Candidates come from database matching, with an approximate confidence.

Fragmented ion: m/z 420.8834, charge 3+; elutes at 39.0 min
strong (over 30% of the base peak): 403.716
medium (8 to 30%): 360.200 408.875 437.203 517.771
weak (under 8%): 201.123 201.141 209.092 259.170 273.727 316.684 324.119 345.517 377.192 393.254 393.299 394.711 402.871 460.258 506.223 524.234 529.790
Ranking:
1. EPDLSSDIKEK (almost certain, 99%)
Intensity explained: 79% | Bond coverage: 6 of 10 | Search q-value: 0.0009
Fragment matches:
int LS	201.12
b_2-H2O+	209.09
y_4++	259.17
y_5++	316.68
b_3-H2O+	324.12
y_9+++	345.52
y_6++	360.20
y_7-H2O++	394.71
y_7++	403.72
b_4-H2O+	437.20
y_8++	460.26
y_9++	517.77
b_5-H2O+	524.23

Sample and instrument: Sample species: Mus musculus. Sample conditions: genotype: humanized sickle cell disease (Townes); material: urinary exosomes. Proteins were proteolysed with trypsin. How were the spectra acquired? On LTQ Orbitrap, using CID.